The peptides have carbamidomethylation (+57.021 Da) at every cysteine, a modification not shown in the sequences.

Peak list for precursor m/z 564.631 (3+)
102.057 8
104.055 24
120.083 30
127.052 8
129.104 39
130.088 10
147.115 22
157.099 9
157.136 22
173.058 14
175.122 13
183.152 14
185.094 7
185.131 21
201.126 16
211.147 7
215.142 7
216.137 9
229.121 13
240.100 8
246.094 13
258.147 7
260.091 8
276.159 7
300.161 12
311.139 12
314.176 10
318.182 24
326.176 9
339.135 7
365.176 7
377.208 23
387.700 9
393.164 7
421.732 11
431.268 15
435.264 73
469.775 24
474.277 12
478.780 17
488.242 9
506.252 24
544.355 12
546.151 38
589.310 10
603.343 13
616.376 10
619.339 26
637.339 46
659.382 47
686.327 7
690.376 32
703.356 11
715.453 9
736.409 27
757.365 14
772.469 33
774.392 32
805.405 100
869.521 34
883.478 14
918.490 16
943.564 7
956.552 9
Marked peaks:
mz,ion
102.057,immonium E
104.055,immonium M
129.104,y1-H2O+
130.088,y1-NH3+
147.115,y1+
216.137,b2+
258.147,y2-H2O+
276.159,y2+
300.161,int ALD
314.176,int ALE
377.208,y3+
387.700,b7++
488.242,y4-H2O+
506.252,y4+
589.310,b5+
619.339,y5+
686.327,b6-NH3+
690.376,y6+
703.356,b6+
757.365,b7-NH3+
774.392,b7+
805.405,y7+
918.490,y8+
Candidate peptides:
1) SKEMLNALDALETEK: almost certain, 99%
PTMs: none | Share of listed intensity explained: 39% | Cleavages seen: 11 of 14 | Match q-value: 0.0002 | Measured neutral mass: 1690.871 Da
Probably mixed in: GDSPIDLLGNK (2+), giving b2+ 173.058, b3+ 260.091, y3+ 318.182, y4+ 431.268, y5+ 544.355, y6+ 659.382, y7+ 772.469, y8+ 869.521, y9+ 956.552

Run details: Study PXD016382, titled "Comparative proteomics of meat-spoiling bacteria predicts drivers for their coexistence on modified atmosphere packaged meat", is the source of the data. Sample details: material: bacterial cells; medium: meat simulation medium; time: exponential growth phase. Digestion enzyme: trypsin. The measurements used Q Exactive HF-X as the mass spectrometer and HCD for fragmentation.